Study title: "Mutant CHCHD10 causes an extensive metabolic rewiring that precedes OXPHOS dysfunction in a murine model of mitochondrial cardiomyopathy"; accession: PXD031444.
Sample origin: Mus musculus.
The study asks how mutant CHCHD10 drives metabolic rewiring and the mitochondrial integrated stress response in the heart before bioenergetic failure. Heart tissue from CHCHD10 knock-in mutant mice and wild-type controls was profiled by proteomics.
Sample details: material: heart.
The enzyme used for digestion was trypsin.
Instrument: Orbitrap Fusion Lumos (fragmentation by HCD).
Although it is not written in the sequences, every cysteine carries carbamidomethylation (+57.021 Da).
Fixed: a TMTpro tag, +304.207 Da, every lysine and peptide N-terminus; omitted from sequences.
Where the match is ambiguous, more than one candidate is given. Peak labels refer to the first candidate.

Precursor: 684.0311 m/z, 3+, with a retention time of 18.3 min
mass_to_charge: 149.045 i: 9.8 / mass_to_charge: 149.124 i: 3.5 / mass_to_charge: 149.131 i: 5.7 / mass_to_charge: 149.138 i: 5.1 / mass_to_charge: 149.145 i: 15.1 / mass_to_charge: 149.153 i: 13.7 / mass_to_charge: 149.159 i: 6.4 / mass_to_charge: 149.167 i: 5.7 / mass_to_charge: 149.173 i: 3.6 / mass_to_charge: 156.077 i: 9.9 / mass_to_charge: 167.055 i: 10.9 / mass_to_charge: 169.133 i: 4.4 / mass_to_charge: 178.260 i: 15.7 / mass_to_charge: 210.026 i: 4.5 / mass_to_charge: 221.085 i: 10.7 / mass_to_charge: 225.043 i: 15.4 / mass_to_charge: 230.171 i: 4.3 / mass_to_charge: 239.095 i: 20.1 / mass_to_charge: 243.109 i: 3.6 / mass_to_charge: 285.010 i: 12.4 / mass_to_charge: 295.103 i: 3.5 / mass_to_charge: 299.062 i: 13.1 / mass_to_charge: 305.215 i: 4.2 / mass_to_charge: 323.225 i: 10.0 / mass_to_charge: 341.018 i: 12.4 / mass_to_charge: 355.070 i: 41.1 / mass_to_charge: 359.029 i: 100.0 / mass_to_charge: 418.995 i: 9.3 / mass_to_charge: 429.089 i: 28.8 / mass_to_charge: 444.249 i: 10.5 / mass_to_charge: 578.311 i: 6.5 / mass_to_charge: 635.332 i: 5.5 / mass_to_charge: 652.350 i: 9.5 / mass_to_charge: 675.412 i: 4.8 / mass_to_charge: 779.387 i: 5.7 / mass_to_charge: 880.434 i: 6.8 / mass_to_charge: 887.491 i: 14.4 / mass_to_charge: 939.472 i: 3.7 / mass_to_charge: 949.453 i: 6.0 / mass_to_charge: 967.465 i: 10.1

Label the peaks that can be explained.
156.077 y1, 243.109 y2, 675.412 y3, 887.491 y5, 444.249 y5^2, 578.311 b3, 635.332 b4, 779.387 b6, 880.434 b7, 967.465 b8, 949.453 b8-18, 939.472 a8, 305.215 cleaved tag

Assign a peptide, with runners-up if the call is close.
#1 GSEGSGTSPVPDKSH: 0.99

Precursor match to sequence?
The m/z should be 684.0281 in theory, so the error is +4.4 ppm.

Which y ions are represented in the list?
y1, y2, y3 and y5.

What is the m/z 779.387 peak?
At m/z 779.387: b6, corresponding to the first 6 residues (GSEGSG), charge 1+.

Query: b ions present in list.
b3, b4, b6, b7 and b8.